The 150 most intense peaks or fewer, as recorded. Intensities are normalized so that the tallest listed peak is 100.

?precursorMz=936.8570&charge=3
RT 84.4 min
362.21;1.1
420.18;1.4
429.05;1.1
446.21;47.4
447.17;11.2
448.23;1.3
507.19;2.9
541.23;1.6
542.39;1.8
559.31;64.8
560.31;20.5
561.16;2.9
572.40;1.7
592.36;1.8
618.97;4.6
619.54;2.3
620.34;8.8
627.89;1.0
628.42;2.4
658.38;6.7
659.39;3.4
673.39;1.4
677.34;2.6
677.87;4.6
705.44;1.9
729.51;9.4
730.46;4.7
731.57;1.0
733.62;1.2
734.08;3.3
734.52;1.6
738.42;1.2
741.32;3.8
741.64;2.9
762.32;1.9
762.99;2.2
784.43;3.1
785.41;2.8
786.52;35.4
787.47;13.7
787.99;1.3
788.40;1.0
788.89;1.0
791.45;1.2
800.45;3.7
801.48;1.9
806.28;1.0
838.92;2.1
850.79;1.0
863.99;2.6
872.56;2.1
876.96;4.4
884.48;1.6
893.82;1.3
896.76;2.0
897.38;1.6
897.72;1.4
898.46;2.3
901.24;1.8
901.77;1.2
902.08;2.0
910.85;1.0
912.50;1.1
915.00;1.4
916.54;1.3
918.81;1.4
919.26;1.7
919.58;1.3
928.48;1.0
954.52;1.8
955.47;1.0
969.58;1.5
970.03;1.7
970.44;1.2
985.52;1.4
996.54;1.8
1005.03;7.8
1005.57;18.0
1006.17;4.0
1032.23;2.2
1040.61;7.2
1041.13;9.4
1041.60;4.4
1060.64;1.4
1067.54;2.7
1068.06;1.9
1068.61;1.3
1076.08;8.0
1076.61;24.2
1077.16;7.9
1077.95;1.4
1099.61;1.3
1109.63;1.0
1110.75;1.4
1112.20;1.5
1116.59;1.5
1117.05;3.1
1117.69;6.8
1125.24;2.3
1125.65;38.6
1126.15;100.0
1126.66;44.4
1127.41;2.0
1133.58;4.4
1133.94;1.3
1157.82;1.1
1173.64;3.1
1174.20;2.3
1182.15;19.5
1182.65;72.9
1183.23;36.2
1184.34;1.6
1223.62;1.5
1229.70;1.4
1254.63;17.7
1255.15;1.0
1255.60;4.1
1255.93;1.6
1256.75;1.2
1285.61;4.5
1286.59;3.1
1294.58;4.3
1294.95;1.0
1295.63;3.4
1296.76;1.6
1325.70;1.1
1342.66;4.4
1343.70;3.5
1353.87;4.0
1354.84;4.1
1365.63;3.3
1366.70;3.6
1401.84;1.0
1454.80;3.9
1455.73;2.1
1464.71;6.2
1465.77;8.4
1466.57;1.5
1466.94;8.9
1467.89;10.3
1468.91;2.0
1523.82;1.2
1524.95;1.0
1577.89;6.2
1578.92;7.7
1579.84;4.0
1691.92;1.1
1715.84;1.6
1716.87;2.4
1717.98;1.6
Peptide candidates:
  (+304.21)-GPLTIPAGGSVVIGGENNAAAVLPSSR (fairly high, 90%)
PTMs: a TMTpro tag on the N-terminus
Formula: C116[13C]7H207N33[15N]2O39
Calculated monoisotopic mass: 2807.5466 Da
Mass error: +0.9 ppm
Share of listed intensity explained: 43%
Source protein: Putative lipoprotein (KY5_3735, A0A291QBB2)
Position in protein: 110-136
Neutral mass: 2807.549 Da
Residues whose order the peaks leave open: G1-I5, P6-V11, G15-A19, P24-R27
Peak annotations: y4+ (446.21), y5+ (559.31), y6+ (658.38), y7+ (729.51), y8+ (800.45), y13+ (1285.61), y14+ (1342.66), b5+ (786.52), b11+ (1254.63), b12+ (1353.87), b13+ (1466.94), b13++ (734.08), b19++ (1005.03), b21++ (1076.08), b22++ (1125.65), b23++ (1182.65), y4+ iso1 (447.17), y5+ iso1 (560.31), y6+ iso1 (659.39), y7+ iso1 (730.46), b5+ iso1 (787.47), y8+ iso1 (801.48), y13+ iso1 (1286.59), y14+ iso1 (1343.70), b12+ iso1 (1354.84)

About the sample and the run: The sample material stems from Streptomyces formicae. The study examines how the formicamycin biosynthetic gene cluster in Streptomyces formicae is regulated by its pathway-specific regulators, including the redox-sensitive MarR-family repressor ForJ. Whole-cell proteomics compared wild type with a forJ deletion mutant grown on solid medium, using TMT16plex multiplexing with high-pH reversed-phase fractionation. Experimental condition: material: whole-cell biomass; medium: SFM agar; time: 5 days growth. Digestion was done with trypsin. Measured on Orbitrap Eclipse (CID). Expect fragment mass errors of up to 0.5 m/z.